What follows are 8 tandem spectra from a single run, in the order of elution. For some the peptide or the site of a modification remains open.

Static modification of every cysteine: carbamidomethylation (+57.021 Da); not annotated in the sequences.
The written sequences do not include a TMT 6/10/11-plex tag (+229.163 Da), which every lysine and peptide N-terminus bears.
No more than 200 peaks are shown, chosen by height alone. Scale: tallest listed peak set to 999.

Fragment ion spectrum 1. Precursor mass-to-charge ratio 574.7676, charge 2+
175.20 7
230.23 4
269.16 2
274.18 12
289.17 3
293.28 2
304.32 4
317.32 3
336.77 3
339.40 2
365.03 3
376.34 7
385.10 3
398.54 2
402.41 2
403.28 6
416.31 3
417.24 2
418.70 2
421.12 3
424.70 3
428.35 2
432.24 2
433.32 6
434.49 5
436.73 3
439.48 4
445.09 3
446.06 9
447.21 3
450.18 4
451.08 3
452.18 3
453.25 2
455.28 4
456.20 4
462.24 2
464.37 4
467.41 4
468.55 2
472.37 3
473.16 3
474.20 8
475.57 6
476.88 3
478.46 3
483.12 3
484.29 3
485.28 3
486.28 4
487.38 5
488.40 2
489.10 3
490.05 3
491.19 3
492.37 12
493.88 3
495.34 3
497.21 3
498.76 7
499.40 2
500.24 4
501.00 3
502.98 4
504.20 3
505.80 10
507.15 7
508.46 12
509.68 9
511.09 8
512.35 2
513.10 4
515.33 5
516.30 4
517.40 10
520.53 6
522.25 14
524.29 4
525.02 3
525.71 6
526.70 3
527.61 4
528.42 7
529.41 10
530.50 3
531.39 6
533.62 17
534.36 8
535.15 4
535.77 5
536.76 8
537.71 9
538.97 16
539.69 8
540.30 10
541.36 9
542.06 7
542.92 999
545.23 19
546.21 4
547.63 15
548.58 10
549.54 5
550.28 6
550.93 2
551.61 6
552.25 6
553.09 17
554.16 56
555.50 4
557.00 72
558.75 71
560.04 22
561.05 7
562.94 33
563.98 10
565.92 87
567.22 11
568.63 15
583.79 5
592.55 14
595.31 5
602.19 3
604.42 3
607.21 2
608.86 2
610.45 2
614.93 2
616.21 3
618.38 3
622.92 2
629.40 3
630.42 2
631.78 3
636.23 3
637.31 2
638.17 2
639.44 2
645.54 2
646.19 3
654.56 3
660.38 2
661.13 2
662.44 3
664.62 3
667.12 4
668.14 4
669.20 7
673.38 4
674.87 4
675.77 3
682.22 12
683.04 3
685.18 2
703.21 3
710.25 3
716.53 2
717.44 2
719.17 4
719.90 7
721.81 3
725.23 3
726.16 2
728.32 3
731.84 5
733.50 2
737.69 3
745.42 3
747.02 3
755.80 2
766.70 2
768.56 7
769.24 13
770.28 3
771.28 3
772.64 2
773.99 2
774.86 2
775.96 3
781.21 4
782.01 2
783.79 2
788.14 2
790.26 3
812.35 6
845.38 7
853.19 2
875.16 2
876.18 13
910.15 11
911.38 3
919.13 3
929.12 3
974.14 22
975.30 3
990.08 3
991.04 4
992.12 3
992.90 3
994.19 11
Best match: SMM[Oxidation]SYER, probability 50% or SM[Oxidation]MSYER, probability 35%
Observed mass: 1147.521 Da
Fragment annotation, assuming the first:
y4+	554.16
parent-H2O++	565.92
b6+	974.14
b6+ isotope	975.30

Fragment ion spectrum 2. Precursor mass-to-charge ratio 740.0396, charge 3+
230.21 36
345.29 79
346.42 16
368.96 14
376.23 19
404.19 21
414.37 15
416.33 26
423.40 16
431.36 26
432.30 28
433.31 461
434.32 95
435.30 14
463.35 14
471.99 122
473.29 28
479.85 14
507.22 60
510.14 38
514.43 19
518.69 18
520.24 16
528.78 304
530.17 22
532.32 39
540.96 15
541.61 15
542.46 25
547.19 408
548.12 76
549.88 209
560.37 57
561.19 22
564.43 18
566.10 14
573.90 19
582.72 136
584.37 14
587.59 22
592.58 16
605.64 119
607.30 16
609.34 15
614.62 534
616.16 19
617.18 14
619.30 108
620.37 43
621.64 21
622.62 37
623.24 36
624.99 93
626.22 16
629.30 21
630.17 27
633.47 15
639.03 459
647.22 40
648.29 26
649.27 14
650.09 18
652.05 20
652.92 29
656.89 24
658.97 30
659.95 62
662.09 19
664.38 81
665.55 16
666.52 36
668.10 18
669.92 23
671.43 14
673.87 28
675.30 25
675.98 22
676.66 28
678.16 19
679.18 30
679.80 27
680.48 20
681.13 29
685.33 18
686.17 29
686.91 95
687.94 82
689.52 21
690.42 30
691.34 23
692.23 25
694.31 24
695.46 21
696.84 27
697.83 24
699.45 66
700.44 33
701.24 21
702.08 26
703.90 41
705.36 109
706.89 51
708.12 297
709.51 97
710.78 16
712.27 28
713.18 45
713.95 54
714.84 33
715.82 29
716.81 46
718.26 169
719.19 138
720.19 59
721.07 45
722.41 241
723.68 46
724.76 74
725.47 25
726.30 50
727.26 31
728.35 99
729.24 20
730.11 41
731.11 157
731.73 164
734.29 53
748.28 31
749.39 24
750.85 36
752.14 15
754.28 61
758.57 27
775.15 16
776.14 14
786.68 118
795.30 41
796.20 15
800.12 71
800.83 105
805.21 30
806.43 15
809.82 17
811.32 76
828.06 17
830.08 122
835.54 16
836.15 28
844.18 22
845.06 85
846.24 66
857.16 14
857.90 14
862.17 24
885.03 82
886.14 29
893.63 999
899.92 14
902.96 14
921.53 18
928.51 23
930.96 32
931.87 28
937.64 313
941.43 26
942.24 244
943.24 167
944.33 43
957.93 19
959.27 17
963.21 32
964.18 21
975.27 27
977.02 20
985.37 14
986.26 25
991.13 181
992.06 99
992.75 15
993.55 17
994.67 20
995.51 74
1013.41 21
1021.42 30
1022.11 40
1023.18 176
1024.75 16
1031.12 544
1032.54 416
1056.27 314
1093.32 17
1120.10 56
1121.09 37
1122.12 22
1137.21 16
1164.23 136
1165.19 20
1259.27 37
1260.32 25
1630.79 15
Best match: DSQSASGEERPPEADGK, probability 99%
Modified residues: only the fixed ones | Cleavages seen: 12 of 16 | Observed mass: 2217.097 Da
Fragment annotation:
y2+	433.31
y2+ isotope	434.32
y11+++ or y7++	471.99
y3-H2O+	530.17
y8++	549.88
y9-NH3++ or y9-H2O++	605.64
y9++	614.62
y4+	619.30
y4+ isotope	620.37
b10++	639.03
b4+	647.22
b5+	718.26
y5-NH3+	731.11
y5+	748.28
y12++	750.85
y13++	786.68
b13++	800.83
b6+	805.21
y14++	830.08
y6+ or b7-NH3+	845.06
b7+	862.17
y15-H2O++ or b15-NH3++	885.03
b15++ or y15++	893.63
y16++	937.64
y7+	942.24
y7+ isotope	943.24
b8+	991.13
b8+ isotope	992.06

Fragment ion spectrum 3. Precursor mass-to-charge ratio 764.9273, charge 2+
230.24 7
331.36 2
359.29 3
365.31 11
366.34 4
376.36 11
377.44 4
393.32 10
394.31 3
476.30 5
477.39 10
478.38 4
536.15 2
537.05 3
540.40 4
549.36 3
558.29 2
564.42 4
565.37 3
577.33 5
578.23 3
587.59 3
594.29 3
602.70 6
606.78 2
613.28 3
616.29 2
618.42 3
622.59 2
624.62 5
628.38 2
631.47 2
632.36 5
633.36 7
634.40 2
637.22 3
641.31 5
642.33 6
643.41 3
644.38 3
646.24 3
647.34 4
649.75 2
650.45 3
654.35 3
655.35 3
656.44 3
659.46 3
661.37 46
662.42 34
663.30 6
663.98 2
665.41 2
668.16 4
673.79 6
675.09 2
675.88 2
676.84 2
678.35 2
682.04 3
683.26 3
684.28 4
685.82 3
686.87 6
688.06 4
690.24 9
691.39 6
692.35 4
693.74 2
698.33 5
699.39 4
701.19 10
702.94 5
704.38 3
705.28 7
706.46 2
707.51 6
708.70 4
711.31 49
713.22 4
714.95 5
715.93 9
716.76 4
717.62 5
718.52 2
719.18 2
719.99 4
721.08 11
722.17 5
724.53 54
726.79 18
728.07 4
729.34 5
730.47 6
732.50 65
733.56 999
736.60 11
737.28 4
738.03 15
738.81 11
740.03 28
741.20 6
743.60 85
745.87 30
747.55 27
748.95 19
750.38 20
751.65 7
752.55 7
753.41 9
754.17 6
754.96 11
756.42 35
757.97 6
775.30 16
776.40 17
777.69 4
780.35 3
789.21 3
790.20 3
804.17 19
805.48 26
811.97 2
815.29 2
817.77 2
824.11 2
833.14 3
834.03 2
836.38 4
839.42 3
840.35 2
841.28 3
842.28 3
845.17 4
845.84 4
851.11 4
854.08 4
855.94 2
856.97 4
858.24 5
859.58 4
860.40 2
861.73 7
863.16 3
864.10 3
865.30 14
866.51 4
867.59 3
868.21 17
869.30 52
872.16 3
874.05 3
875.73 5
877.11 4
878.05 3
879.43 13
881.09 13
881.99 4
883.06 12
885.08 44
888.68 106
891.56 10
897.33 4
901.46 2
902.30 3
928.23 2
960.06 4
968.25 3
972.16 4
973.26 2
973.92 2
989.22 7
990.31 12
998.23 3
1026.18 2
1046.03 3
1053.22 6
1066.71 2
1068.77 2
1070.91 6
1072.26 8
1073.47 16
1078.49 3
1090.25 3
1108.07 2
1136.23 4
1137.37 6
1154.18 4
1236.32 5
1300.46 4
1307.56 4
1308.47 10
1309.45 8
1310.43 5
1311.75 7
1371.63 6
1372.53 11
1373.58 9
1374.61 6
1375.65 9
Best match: YM[Oxidation]TLNPSTK, probability 90%
Modified residues: oxidation on M2 | Cleavages seen: 2 of 8 | Observed mass: 1527.840 Da
Fragment annotation:
y4+	661.37
y6+	888.68

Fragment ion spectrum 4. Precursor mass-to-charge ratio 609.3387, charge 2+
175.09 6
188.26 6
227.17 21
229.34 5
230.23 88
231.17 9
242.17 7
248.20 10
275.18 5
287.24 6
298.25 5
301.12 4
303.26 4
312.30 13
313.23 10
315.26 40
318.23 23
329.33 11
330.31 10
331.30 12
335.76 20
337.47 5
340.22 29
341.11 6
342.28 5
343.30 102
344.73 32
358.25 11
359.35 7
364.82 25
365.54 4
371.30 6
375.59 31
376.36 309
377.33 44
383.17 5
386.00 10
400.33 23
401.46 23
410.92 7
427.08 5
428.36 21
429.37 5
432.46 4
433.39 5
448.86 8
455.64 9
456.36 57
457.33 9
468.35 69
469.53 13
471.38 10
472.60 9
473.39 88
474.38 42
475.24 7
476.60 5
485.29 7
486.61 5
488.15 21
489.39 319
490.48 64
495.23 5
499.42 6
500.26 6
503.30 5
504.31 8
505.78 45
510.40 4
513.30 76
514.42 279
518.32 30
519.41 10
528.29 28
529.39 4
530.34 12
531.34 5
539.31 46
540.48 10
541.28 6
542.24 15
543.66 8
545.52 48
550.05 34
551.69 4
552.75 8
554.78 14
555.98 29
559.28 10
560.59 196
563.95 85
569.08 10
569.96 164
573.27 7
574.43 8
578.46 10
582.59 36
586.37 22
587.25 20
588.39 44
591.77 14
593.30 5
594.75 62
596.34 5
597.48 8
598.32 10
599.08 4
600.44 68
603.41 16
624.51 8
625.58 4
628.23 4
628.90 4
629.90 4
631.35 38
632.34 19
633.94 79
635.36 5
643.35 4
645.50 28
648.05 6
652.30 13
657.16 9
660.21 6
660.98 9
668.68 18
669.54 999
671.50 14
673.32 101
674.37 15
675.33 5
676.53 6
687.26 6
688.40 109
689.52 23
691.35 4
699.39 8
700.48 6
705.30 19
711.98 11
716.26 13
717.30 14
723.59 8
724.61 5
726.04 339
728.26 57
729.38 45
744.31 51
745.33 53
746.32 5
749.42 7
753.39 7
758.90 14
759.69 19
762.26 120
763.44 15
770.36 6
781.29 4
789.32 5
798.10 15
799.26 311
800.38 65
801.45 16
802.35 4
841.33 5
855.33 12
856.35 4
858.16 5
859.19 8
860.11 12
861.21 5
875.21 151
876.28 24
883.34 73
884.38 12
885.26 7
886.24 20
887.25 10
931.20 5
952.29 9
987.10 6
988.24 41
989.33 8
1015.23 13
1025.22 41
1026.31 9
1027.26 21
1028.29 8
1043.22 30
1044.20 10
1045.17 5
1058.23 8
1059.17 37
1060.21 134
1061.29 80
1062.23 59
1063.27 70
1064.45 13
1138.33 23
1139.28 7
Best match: LIGCPLCR, probability 90%
Modified residues: only the fixed ones | Cleavages seen: 5 of 7 | Observed mass: 1216.663 Da
Fragment annotation:
a1+	315.26
b1+	343.30
a2+	428.36
b2+	456.36
b2+ isotope	457.33
b3+	513.30
y4-NH3+	528.29
y4-NH3+ isotope	529.39
b4+	673.32
b4+ isotope	674.37
y6-NH3+	745.33
y6-NH3+ isotope	746.32
y6+	762.26
y6+ isotope	763.44
y7+	875.21
y7+ isotope	876.28
b6+	883.34
b6+ isotope	884.38

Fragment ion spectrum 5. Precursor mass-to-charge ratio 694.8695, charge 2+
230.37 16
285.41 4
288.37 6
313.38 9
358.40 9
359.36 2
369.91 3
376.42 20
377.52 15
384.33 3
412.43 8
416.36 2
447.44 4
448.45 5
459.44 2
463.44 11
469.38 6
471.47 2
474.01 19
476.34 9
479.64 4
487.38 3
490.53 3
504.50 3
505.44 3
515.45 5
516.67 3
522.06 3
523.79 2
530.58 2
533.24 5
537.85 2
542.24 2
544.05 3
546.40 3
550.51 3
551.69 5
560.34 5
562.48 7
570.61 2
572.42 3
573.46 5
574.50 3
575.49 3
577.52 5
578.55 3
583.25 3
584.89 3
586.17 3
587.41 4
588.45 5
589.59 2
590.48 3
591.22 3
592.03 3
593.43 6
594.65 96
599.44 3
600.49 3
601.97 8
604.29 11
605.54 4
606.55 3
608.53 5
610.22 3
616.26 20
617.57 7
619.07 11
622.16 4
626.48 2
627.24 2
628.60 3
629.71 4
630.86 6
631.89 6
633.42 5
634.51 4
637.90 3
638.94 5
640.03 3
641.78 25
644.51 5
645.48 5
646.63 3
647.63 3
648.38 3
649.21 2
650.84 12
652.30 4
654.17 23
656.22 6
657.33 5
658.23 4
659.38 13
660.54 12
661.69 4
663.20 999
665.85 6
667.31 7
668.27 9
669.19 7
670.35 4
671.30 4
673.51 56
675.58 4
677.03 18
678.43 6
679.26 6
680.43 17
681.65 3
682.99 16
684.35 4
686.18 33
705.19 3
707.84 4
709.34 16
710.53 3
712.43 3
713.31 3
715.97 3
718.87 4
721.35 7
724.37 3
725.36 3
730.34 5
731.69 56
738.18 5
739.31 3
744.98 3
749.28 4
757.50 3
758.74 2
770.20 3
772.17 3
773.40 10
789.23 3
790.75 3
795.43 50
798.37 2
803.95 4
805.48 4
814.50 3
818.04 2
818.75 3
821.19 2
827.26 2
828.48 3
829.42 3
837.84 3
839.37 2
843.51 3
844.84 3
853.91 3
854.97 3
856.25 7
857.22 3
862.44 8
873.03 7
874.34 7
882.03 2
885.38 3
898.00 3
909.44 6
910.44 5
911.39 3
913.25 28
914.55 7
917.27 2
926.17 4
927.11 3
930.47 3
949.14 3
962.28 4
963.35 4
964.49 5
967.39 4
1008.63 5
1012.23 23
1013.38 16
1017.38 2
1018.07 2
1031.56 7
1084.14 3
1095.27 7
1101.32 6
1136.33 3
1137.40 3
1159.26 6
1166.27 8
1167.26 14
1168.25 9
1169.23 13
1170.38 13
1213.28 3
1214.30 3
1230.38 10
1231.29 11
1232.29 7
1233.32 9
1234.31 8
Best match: M[Oxidation]VGFDMSK, probability 90%
Modified residues: oxidation on M1 | Cleavages seen: 2 of 7 | Observed mass: 1387.724 Da
Fragment annotation:
y1+	376.42
y3+	594.65
parent-H2O++	686.18
b5+	795.43

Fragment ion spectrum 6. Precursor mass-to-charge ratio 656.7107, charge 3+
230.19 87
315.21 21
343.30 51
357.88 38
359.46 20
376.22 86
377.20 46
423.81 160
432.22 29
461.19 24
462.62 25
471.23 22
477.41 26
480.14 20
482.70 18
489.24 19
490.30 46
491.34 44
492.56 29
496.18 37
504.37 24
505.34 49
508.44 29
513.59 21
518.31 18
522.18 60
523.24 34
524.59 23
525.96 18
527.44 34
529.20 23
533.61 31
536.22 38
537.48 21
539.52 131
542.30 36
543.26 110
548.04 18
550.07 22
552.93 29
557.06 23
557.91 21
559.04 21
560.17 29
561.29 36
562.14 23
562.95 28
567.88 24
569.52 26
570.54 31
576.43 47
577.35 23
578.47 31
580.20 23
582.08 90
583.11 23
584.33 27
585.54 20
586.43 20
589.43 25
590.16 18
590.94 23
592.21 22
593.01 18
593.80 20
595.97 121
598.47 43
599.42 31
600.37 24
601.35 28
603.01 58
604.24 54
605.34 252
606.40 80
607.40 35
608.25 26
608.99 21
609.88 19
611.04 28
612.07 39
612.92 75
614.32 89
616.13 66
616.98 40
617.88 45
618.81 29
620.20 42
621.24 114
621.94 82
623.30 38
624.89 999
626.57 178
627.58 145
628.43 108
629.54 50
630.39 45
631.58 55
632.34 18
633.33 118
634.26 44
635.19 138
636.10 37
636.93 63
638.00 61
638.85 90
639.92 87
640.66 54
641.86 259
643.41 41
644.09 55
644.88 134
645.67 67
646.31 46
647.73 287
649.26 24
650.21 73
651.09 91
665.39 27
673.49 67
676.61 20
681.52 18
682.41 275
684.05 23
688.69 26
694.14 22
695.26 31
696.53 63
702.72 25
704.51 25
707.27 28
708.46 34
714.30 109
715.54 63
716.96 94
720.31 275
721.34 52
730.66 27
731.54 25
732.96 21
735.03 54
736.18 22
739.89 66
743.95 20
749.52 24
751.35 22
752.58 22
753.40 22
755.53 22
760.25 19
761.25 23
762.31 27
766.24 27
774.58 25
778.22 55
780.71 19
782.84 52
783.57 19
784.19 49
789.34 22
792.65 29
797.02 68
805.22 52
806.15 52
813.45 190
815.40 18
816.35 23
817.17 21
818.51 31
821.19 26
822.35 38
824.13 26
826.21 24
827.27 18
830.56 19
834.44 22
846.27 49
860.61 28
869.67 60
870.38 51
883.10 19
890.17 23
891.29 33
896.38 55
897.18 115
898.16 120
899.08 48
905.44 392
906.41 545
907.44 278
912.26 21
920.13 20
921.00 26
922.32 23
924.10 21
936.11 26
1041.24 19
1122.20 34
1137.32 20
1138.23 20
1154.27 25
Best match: LFDDKLQNCK, probability 99%
Modified residues: only the fixed ones | Cleavages seen: 8 of 9 | Observed mass: 1967.110 Da
Fragment annotation:
b1+	343.30
y1+	376.22
b2+	490.30
b5++	539.52
b6++	595.97
b3+	605.34
b3+ isotope	606.40
y6++	624.89
y3-NH3+	633.33
y3-NH3+ isotope	634.26
y7++	682.41
b8++	716.96
b4+	720.31
b4+ isotope	721.34
y9++	813.45

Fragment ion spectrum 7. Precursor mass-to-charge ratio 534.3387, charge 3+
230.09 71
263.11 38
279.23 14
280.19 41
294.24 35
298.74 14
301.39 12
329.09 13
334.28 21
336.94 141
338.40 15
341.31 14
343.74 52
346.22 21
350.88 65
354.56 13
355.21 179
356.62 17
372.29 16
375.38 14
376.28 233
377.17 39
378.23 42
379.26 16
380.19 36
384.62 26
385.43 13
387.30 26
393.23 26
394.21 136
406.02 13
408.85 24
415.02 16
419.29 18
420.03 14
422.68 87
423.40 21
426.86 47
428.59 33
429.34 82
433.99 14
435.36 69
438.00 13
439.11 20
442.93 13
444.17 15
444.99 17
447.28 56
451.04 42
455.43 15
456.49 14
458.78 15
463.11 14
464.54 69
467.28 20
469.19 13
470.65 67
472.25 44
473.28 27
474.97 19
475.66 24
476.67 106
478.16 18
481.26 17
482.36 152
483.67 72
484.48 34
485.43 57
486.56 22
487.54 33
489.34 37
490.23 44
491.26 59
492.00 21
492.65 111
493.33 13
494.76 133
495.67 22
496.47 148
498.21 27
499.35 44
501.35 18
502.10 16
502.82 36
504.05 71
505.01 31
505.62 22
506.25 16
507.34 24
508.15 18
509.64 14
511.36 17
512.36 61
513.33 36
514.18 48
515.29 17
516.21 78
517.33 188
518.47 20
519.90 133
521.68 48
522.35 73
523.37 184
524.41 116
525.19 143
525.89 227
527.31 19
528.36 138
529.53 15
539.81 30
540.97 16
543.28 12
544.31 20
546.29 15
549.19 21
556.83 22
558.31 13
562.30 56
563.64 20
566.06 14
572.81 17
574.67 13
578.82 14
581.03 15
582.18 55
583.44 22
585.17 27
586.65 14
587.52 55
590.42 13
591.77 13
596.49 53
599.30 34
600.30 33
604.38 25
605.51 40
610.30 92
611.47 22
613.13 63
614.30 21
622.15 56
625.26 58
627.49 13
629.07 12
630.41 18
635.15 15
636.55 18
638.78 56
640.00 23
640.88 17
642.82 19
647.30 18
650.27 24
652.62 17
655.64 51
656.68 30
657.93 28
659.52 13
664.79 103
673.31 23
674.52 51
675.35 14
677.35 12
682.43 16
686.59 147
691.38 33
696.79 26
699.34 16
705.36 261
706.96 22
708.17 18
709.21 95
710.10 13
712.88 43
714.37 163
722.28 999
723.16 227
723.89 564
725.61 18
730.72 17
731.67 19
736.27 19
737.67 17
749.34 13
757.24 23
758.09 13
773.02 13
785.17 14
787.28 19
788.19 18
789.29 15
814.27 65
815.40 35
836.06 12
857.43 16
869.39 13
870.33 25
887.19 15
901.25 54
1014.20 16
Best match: KVASAYFK, probability 90%
Modified residues: only the fixed ones | Cleavages seen: 3 of 7 | Observed mass: 1599.994 Da
Fragment annotation:
y1+	376.28
y1+ isotope	377.17
y5++ or b4++	422.68
y2+	523.37
parent-H2O+++	528.36
b1+	587.52
b2+ or y3+	686.59

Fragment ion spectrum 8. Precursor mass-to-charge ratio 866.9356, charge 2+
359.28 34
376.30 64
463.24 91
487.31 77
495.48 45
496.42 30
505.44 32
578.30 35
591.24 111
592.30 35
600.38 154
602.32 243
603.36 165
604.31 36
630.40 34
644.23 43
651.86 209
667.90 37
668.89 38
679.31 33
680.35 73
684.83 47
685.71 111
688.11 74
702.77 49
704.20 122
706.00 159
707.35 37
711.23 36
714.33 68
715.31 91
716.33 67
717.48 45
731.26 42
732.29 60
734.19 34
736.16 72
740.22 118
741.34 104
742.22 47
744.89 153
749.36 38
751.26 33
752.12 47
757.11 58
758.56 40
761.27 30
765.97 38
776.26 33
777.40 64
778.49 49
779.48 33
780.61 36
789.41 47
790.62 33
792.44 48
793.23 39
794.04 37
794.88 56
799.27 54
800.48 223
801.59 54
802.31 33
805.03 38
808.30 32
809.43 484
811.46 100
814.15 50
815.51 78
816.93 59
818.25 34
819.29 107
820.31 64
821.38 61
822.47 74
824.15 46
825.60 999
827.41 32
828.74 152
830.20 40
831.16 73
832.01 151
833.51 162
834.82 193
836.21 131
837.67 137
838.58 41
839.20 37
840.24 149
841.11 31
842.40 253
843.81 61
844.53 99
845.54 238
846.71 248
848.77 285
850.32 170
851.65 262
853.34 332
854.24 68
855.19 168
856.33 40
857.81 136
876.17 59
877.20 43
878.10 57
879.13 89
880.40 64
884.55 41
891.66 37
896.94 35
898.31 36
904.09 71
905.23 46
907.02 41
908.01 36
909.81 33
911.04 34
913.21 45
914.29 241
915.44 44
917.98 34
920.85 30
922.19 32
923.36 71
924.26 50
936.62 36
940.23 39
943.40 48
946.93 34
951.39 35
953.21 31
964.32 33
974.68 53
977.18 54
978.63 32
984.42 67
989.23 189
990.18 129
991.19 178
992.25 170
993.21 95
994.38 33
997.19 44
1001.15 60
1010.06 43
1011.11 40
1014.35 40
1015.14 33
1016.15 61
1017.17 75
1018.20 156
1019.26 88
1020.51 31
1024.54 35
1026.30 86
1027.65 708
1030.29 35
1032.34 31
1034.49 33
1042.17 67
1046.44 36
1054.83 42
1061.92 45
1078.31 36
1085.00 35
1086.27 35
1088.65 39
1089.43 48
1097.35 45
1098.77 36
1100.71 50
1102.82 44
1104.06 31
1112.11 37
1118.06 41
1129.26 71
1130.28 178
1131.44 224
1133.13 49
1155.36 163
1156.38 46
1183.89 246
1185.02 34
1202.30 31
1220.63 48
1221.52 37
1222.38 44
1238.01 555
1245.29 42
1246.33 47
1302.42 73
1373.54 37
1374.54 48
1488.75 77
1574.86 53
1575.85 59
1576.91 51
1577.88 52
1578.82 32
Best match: DAAINSLLQM[Oxidation]GEEP, probability 90%
Modified residues: oxidation on M10 | Cleavages seen: 5 of 13 | Observed mass: 1731.857 Da
Fragment annotation:
b4+	600.38
y6+	706.00
b5+	714.33
y7+	819.29
y7+ isotope	820.31
parent-H2O++	857.81
b7+	914.29
b7+ isotope	915.44
b8+	1027.65
b9+	1155.36
b9+ isotope	1156.38

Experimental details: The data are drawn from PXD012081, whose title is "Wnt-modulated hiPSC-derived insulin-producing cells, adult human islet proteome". The origin of the sample is Homo sapiens. Sample conditions: run type: fraction series; material: hiPSC-derived pancreatic endocrine cells and adult pancreatic islets (mixed in TMT pool); extract: basic pH reversed-phase peptide fraction. Protease: trypsin. MS instrument: Orbitrap Fusion | fragmentation: CID. Fragment m/z values are accurate only to about 0.5.